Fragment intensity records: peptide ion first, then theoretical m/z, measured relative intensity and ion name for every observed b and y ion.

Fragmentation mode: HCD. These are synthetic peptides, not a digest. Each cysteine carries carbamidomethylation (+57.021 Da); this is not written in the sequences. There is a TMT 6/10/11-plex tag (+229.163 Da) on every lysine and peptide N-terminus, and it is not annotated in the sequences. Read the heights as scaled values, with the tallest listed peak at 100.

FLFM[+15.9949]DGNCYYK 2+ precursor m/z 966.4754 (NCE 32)
376.276,64 = y1
377.239,100 = b1
490.323,70 = b2
539.339,30 = y2
637.391,31 = b3
702.402,13 = y3
784.427,3 = b4
862.433,9 = y4
899.453,14 = b5
976.476,3 = y5
1033.497,34 = y6
1070.518,2 = b7
1148.524,8 = y7
1230.548,1 = b8
1295.560,1 = y8
1442.628,1 = y9

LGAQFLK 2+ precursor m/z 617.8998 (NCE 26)
343.254,76 = b1
376.276,60 = y1
400.276,22 = b2
471.313,36 = b3
489.360,32 = y2
599.371,41 = b4
636.428,42 = y3
746.440,32 = b5
764.487,36 = y4
835.524,19 = y5
859.524,39 = b6
892.545,100 = y6

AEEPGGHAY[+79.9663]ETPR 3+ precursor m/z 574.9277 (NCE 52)
175.119,53 = y1
272.172,55 = y2
301.207,51 = b1
373.219,13 = y3
430.250,100 = b2
454.227,8 = b7++
477.197,2 = y7++
489.746,3 = b8++
502.262,7 = y4
559.292,88 = b3
656.345,13 = b4
713.367,27 = b5
745.292,8 = y5
770.388,33 = b6
816.329,16 = y6

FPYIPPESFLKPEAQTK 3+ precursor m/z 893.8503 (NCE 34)
376.276,4 = y1
377.239,58 = b1
474.291,1 = b2
477.323,6 = y2
605.382,4 = y3
630.390,8 = y7++
637.355,20 = b3
676.419,8 = y4
686.932,3 = y8++
750.439,46 = b4
760.466,3 = y9++
803.982,7 = y10++
805.462,1 = y5
868.503,1 = y11++
889.518,25 = b11++
902.514,44 = y6
917.030,8 = y12++
965.556,100 = y13++
1002.566,1 = b13++
1022.098,4 = y14++
1038.084,3 = b14++
1073.587,3 = b7
1103.630,1 = y15++
1152.156,27 = y16++
1152.638,27 = b16++
1259.772,3 = y7
1930.105,1 = y13

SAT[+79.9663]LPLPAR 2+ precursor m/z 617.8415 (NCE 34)
175.119,81 = y1
246.156,3 = y2
317.202,29 = b1
343.209,39 = y3
388.239,26 = b2
456.293,5 = y4
553.346,100 = y5
666.430,81 = y6
682.337,7 = b4
892.474,11 = b6
1060.564,4 = b8

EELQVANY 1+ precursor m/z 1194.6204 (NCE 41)
359.213,41 = b1
488.255,100 = b2
601.339,41 = b3
729.398,41 = b4
828.466,4 = b5
899.504,1 = b6

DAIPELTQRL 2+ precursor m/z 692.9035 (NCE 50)
132.102,2 = y1
288.203,5 = y2
345.197,100 = b1
416.234,78 = b2
517.309,8 = y4
529.318,44 = b3
626.371,2 = b4
630.393,3 = y5
755.414,8 = b5
856.489,3 = y7
1040.610,1 = y9